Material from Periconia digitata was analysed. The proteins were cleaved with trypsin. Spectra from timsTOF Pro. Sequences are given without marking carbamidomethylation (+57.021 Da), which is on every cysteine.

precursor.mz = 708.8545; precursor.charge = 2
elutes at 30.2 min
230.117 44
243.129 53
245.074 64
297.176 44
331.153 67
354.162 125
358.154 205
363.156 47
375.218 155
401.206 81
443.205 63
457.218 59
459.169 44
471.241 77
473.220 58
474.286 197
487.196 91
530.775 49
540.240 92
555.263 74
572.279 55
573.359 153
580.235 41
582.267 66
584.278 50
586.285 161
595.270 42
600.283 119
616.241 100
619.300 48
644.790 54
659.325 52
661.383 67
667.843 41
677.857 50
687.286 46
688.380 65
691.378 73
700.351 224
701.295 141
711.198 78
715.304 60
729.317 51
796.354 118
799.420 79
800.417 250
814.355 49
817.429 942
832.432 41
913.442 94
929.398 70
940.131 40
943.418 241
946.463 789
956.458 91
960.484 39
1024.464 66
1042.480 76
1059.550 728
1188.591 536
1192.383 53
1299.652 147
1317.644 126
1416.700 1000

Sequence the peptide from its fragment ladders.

At charge 2+, a precursor m/z of 708.8545 gives a neutral mass of 1415.694 Da.

y series, C-terminal residue first, counted from water plus a proton (19.018):
y(n) 375.218: +356.200 = a stretch that the mass alone does not identify
y(n) 474.286: +99.068 = V
y(n) 573.359: +99.073 = V
y(n) 688.380: +115.021 = D
y(n) 817.429: +129.049 = E
y(n) 946.463: +129.034 = E
y(n) 1059.550: +113.087 = L/I
y(n) 1188.591: +129.041 = E
y(n) 1317.644: +129.053 = E
From the last y ion to the whole peptide (MH+): 99.06 = V

b series (read from the N-terminus; start 1.007, a proton):
b(n) 358.154: +357.147 = a stretch that the mass alone does not identify
b(n) 471.241: +113.087 = L/I
b(n) 600.283: +129.042 = E
b(n) 729.317: +129.034 = E
b(n) 943.418: +214.101 = a gap consistent with D + V
b(n) 1042.480: +99.062 = V
What is left from the last b ion to MH+ less water: 356.21 = a stretch that the mass alone does not identify

Putting the steps together: VEELEEDVV<gap 356.200>. This is not a full sequence. L = Leu or Ile.

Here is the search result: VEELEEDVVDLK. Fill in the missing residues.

The gap of 356.200 is DLK, calculated 356.206.
Its calculated mass is 1415.703 Da, and the precursor gives 1415.694.

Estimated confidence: very high, 99%
Peaks accounted for:
* 245.07 = int(ED)
* 358.15 = b3
* 375.22 = y3
* 471.24 = b4
* 474.29 = y4
* 487.20 = int(LEED)
* 573.36 = y5
* 582.27 = b5-H2O
* 586.29 = y10-NH3^2+
* 600.28 = b5
* 659.33 = y11^2+
* 688.38 = y6
* 700.35 = precursor-NH3^2+
* 729.32 = b6
* 799.42 = y7-H2O
* 800.42 = y7-NH3
* 817.43 = y7
* 943.42 = b8
* 946.46 = y8
* 1024.46 = b9-H2O
* 1042.48 = b9
* 1059.55 = y9
* 1188.59 = y10
* 1299.65 = y11-H2O
* 1317.64 = y11
* 1416.70 = precursor